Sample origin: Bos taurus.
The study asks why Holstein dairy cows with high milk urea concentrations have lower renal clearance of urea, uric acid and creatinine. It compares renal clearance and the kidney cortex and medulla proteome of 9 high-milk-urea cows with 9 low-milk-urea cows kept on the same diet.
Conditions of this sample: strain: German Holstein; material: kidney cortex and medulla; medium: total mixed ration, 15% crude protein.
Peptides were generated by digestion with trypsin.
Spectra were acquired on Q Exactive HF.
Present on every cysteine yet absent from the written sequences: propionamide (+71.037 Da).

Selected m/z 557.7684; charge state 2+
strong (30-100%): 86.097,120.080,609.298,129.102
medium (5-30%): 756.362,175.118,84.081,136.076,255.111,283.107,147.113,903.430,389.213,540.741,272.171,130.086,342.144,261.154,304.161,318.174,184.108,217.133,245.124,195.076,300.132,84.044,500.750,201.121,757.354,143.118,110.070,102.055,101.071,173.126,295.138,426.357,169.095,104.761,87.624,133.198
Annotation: y1+ = 147.113, y2+ = 261.154, y3+ = 318.174, y4+ = 389.213, y6+ = 609.298, y7+ = 756.362, y8+ = 903.430, y9++ = 500.750, y1-H2O+ = 129.102, y1-NH3+ = 130.086, b2-NH3+ = 195.076, b3-NH3+ = 342.144, a2+ = 184.108, K-NH3 immonium = 84.081, F immonium = 120.080, Y immonium = 136.076
Plausible peptides:
1. NPFFGYAGNK, probability 0.99
Share of listed intensity explained: 51% | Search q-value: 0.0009 | Protein match: long-chain-fatty-acid--CoA ligase (SLC27A6, A0AAA9SII8) | Residues: 489-498 | Protein's organism: Bos taurus | Measured neutral mass: 1113.522 Da | Stretches of unproven order: G5-Y6